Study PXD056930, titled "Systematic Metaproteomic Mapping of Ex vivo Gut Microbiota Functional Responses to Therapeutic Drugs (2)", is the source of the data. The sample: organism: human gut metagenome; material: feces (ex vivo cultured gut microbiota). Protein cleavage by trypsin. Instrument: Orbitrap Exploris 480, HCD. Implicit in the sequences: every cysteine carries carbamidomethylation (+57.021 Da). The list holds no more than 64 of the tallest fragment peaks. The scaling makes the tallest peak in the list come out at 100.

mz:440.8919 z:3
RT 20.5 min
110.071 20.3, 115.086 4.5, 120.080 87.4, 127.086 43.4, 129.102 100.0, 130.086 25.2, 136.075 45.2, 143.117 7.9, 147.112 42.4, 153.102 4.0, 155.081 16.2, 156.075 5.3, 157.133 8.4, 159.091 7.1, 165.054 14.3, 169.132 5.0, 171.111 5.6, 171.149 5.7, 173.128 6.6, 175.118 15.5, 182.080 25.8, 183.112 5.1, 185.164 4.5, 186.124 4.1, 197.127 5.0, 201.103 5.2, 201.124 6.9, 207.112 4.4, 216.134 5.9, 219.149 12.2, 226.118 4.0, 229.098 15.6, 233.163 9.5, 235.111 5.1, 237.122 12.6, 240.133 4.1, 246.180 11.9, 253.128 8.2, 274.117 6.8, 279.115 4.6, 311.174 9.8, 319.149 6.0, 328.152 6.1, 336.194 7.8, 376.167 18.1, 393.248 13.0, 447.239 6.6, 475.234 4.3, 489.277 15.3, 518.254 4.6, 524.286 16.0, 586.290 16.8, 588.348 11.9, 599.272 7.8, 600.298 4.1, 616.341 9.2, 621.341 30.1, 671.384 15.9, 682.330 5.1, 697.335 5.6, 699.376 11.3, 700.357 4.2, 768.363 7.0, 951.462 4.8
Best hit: GPSKDNTPMFVK
Posterior probability: 99%
Formula: C58H93N15O18S; Error: -0.4 ppm; Explained intensity: 50%; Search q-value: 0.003; Cleavage: one end was not made by the enzyme
Peak annotations:
| m/z | ion |
|---|---|
| 120.080 | imm F |
| 127.086 | a2 |
| 129.102 | y1-H2O |
| 130.086 | y1-NH3 |
| 147.112 | y1 |
| 155.081 | b2 |
| 197.127 | y3++ |
| 246.180 | y2 |
| 311.174 | y5++ |
| 376.167 | PMF internal |
| 393.248 | y3 |
| 475.234 | PMFV internal |
| 524.286 | y4 |
| 599.272 | b6 |
| 621.341 | y5 |
| 951.462 | y8 |